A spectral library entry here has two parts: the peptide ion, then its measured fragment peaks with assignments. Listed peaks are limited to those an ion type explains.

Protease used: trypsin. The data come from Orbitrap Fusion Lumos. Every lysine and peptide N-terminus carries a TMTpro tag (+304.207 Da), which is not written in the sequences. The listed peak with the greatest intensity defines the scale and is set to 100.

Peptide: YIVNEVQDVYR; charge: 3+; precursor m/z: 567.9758
244.092|17[internal NE] 305.214|15[cleaved tag]
338.181|14[y2] 343.160|17[internal VNE]
437.250|30[y3] 440.284|14[a1]
468.276|81[b1] 552.275|26[y4]
581.360|100[b2] 663.308|13[y5-NH3]
680.336|62[y5] 680.427|38[b3]
779.401|26[y6] 794.476|20[b4]
908.444|14[y7] 923.515|24[b5]
1022.487|18[y8]
Match confidence: 0.99

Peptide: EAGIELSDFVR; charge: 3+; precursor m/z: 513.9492
421.254|39[y3] 434.256|48[b1]
536.280|30[y4] 562.312|97[b3]
623.311|100[y5] 675.396|79[b4]
736.393|59[y6] 804.437|32[b5]
865.445|37[y7]
Match confidence: 0.99

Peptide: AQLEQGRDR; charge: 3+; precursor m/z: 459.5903
112.087|14[immonium R-NH3] 175.119|93[y1]
290.146|17[y2] 305.215|10[cleaved tag]
307.161|7[y5-H2O++] 307.654|11[y5-NH3++]
316.167|33[y5++] 348.257|12[a1]
376.251|65[b1] 453.917|12[parent-NH3+++]
457.216|14[internal QGRD] 486.241|38[y4-NH3]
492.747|7[y8-NH3++] 501.260|12[y8++]
504.309|100[b2] 614.301|48[y5-NH3]
617.393|34[b3] 743.342|46[y6-NH3]
746.436|19[b4] 760.370|10[y6]
855.441|4[y7-H2O] 856.427|29[y7-NH3]
873.457|6[y7] 983.494|5[y8-H2O]
984.482|24[y8-NH3]
Match confidence: 0.99